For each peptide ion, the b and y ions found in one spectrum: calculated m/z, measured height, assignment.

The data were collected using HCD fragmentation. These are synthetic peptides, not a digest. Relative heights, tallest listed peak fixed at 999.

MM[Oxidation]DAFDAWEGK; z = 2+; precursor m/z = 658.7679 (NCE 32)
1185.488/118 [y10+]
1038.453/999 [y9+]
984.359/10 [b8+]
923.426/397 [y8+]
852.389/627 [y7+]
798.280/28 [b7+]
727.243/39 [b6+]
705.320/511 [y6+]
612.216/23 [b5+]
593.248/75 [y10++]
590.293/552 [y5+]
519.256/457 [y4+]
465.147/183 [b4+]
394.110/574 [b3+]
333.177/489 [y3+]
279.083/454 [b2+]
204.134/786 [y2+]
147.113/170 [y1+]

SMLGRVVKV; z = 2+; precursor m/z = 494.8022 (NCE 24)
871.518/146 [b8+]
770.525/586 [y7+]
743.423/999 [b7+]
657.441/331 [y6+]
644.355/110 [b6+]
545.286/26 [b5+]
451.286/99 [y8++]
436.263/189 [b8++]
385.766/242 [y7++]
372.215/18 [b7++]
345.250/35 [y3+]
332.164/72 [b3+]
322.681/27 [b6++]
246.181/360 [y2+]
219.080/446 [b2+]
118.086/55 [y1+]

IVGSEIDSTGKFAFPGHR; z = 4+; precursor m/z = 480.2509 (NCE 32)
1117.590/12 [y10+]
1016.542/44 [y9+]
959.521/24 [y8+]
853.418/115 [y16++]
831.426/244 [y7+]
824.908/67 [y15++]
781.392/113 [y14++]
775.398/9 [b15++]
716.870/283 [y13++]
714.367/19 [b7+]
684.358/193 [y6+]
660.328/455 [y12++]
653.338/14 [b13++]
613.320/226 [y5+]
602.815/263 [y11++]
602.304/20 [y17+++]
559.299/92 [y10++]
508.775/65 [y9++]
486.256/40 [b5+]
480.264/999 [y8++]
478.249/10 [y13+++]
466.252/951 [y4+]
416.217/18 [y7++]
402.212/84 [y11+++]
369.199/145 [y3+]
312.178/35 [y2+]
307.164/37 [y5++]
270.181/31 [b3+]
233.630/324 [y4++]
213.160/208 [b2+]
175.119/203 [y1+]
156.593/9 [y2++]

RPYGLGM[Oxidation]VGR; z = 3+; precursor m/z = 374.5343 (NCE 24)
868.435/7 [y8+]
791.387/75 [b7+]
705.371/24 [y7+]
648.350/19 [y6+]
644.352/473 [b6+]
587.330/212 [b5+]
535.266/515 [y5+]
478.244/161 [y4+]
474.246/999 [b4+]
474.242/999 [b9++]
417.224/59 [b3+]
396.197/61 [b7++]
331.209/630 [y3+]
324.679/32 [y6++]
322.679/117 [b6++]
268.136/86 [y5++]
254.161/116 [b2+]
239.626/85 [y4++]
237.627/8 [b4++]
232.140/339 [y2+]
175.119/108 [y1+]
166.108/21 [y3++]

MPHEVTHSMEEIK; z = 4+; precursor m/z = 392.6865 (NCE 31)
1202.572/13 [y10+]
1073.530/29 [y9+]
974.461/23 [y8+]
873.413/27 [y7+]
736.355/112 [y6+]
670.319/999 [y11++]
649.323/67 [y5+]
601.790/37 [y10++]
590.250/29 [b10++]
525.728/15 [b9++]
518.282/67 [y4+]
487.734/28 [y8++]
479.566/66 [y12+++]
460.208/31 [b8++]
447.215/41 [y11+++]
437.210/94 [y7++]
389.239/30 [y3+]
348.163/50 [b6++]
325.165/11 [y5++]
260.197/235 [y2+]
147.113/206 [y1+]

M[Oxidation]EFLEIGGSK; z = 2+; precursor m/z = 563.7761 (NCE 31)
979.509/193 [y9+]
850.467/999 [y8+]
703.398/746 [y7+]
666.280/38 [b5+]
590.314/552 [y6+]
537.238/40 [b4+]
461.272/401 [y5+]
424.154/430 [b3+]
348.188/453 [y4+]
291.166/109 [y3+]
277.085/434 [b2+]
234.145/57 [y2+]
147.113/78 [y1+]